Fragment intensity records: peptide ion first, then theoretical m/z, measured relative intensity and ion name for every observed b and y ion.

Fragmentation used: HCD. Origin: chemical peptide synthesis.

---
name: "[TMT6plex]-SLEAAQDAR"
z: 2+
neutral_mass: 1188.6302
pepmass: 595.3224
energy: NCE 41
mz: [175.119,246.156,317.202,361.183,430.286,489.242,559.329,630.366,631.316,701.403,760.358,829.462,873.442,944.489]
intensity: [210,1000,140,20,100,20,260,250,90,170,40,50,50,220]
ion: ["y1","y2","b1","y3","b2","y4","b3","b4","y6","b5","y7","b6","y8","b7"]

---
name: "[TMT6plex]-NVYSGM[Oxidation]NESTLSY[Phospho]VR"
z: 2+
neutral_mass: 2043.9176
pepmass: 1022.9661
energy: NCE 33
mz: [175.119,274.187,344.213,443.282,517.217,604.249,606.345,693.377,717.333,750.398,818.381,897.434,905.413,1011.477,1034.455,1140.519,1148.498,1227.551,1328.599,1352.555,1439.587,1441.683,1528.715,1602.651,1701.719,1870.813]
intensity: [600,120,930,1000,110,250,630,330,180,150,140,110,360,40,90,140,150,50,50,70,80,60,30,110,60,50]
ion: ["y1","y2","b1","b2","y3","y4","b3","b4","y5","b5","y6","b6","y7","b7","y8","b8","y9","b9","b10","y11","y12","b11","b12","y13","y14","b14"]

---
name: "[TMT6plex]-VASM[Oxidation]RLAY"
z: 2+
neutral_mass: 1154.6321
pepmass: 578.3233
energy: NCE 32
mz: [182.081,253.118,329.239,395.726,400.276,452.268,487.308,487.786,522.303,634.343,756.371,827.408]
intensity: [500,464,1000,661,696,250,625,571,232,196,179,643]
ion: ["y1","y2","b1","b5²⁺","b2","b6²⁺","b3","b7²⁺","y4","b4","y6","y7"]

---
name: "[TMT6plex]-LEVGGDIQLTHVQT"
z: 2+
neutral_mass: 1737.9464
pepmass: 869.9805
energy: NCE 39
mz: [248.124,343.254,472.297,484.251,571.365,585.299,628.387,685.408,696.888,746.422,800.435,810.451,913.519,1041.578,1154.662,1255.710]
intensity: [20,120,260,70,180,20,110,60,60,20,1000,10,320,400,160,150]
ion: ["y2","b1","b2","y4","b3","y5","b4","b5","b11²⁺","b12²⁺","b6","b13²⁺","b7","b8","b9","b10"]

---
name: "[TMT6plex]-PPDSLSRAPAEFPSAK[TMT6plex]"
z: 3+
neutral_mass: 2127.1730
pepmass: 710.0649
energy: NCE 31
mz: [316.202,327.223,376.276,389.737,447.313,491.780,527.298,534.345,538.303,539.303,573.821,626.335,631.398,675.864,739.419,749.399,751.930,778.466,795.446,797.925,826.451,841.441,852.960,876.960,901.486,907.509,978.546,1075.599,1146.636,1350.721]
intensity: [160,20,250,40,50,240,130,80,60,560,30,30,500,470,70,200,30,300,1000,40,50,60,40,60,370,60,180,170,80,20]
ion: ["y4²⁺","b1","y1","y5²⁺","y2","b7²⁺","b8²⁺","y3","y8²⁺","b3","y9²⁺","b4","y4","b11²⁺","b5","b12²⁺","y12²⁺","y5","y13²⁺","b13²⁺","b6","b14²⁺","y14²⁺","b15²⁺","y15²⁺","y6","y7","y8","y9","b11"]

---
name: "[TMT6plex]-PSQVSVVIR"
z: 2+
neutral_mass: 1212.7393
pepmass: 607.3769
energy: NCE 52
mz: [175.119,288.203,387.271,414.255,486.340,542.314,573.372,641.382,672.440,728.414,800.499,827.482]
intensity: [1000,110,120,250,40,710,50,400,40,490,50,60]
ion: ["y1","y2","y3","b2","y4","b3","y5","b4","y6","b5","y7","b6"]

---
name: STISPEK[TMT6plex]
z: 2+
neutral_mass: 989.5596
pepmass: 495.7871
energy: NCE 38
mz: [189.087,345.205,376.276,389.203,505.318,602.371,689.403,802.487]
intensity: [180,90,400,60,290,1000,490,60]
ion: ["b2","y4²⁺","y1","b4","y2","y3","y4","y5"]

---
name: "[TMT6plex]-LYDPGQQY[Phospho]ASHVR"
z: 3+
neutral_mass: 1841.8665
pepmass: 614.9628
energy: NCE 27
mz: [175.119,274.187,406.676,411.246,470.705,498.278,506.318,534.735,569.315,611.772,621.345,775.419,785.350,812.345,834.885,903.477,940.404]
intensity: [90,50,40,40,150,90,30,40,190,960,1000,180,30,210,40,140,120]
ion: ["y1","y2","y6²⁺","y3","y7²⁺","y4","b2","y8²⁺","y5","y10²⁺","b3","b5","b11²⁺","y6","b12²⁺","b6","y7"]

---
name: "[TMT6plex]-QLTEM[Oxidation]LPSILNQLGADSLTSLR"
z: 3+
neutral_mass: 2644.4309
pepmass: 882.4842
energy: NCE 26
mz: [175.119,288.203,375.235,476.283,572.361,589.367,637.839,676.399,694.381,701.403,791.426,842.965,848.439,862.463,919.484,961.523,1032.568,1145.607,1160.627,1258.691,1274.670,1371.776,1387.754,1485.818,1684.923]
intensity: [70,30,110,110,20,40,30,140,50,70,160,120,260,200,1000,820,430,110,110,220,300,160,110,70,30]
ion: ["y1","y2","y3","y4","b3","y5","y12²⁺","y6","y13²⁺","b4","y7","y16²⁺","b5","y8","y9","b6","y10","b8","y11","b9","y12","b10","y13","b11","y16"]

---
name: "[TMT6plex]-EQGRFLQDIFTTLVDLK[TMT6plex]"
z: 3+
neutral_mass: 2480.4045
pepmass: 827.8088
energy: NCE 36
mz: [350.701,359.213,376.276,424.235,480.777,487.271,489.360,544.293,544.806,602.320,604.387,658.862,703.455,732.396,782.920,816.539,833.444,889.986,917.587,939.520,960.546,997.033,1018.635,1053.575,1062.107,1088.605,1165.703,1203.632,1278.787,1316.716,1393.814,1463.784,1521.873,1564.832]
intensity: [40,50,230,10,20,20,560,20,60,1000,410,210,400,230,180,150,200,150,160,80,20,260,150,40,30,20,110,110,120,40,10,30,10,10]
ion: ["b4²⁺","b1","y1","b5²⁺","b6²⁺","b2","y2","b3","b7²⁺","b8²⁺","y3","b9²⁺","y4","b10²⁺","b11²⁺","y5","b12²⁺","b13²⁺","y6","b14²⁺","b6","b15²⁺","y7","b16²⁺","y16²⁺","b7","y8","b8","y9","b9","y10","b10","y11","b11"]

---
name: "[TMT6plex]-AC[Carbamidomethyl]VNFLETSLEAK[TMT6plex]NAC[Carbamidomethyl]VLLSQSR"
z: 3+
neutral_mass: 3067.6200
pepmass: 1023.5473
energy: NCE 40
mz: [175.119,262.151,301.207,390.210,461.238,477.242,560.306,590.326,674.349,703.410,752.927,788.446,802.478,821.418,852.967,909.509,934.502,953.025,961.526,962.509,1003.549,1018.548,1033.546,1054.067,1063.544,1068.070,1124.612,1134.082,1147.589,1164.592,1183.616,1240.158,1251.624,1304.702,1364.708,1384.717,1447.761,1493.751,1504.847,1564.788,1575.884,1704.926]
intensity: [410,100,590,110,920,350,420,220,1000,280,50,250,160,920,80,60,450,70,130,260,110,170,230,80,430,90,80,130,480,150,130,70,90,60,60,50,60,80,90,50,120,80]
ion: ["y1","y2","b1","y3","b2","y4","b3","y5","b4","y6","y11²⁺","y12²⁺","y7","b5","y13²⁺","y14²⁺","b6","y15²⁺","b13²⁺","y8","y16²⁺","b14²⁺","y9","b15²⁺","b7","y17²⁺","y18²⁺","b16²⁺","y10","b8","b17²⁺","b18²⁺","b9","y21²⁺","b10","y22²⁺","b22²⁺","b11","y11","b12","y12","y13"]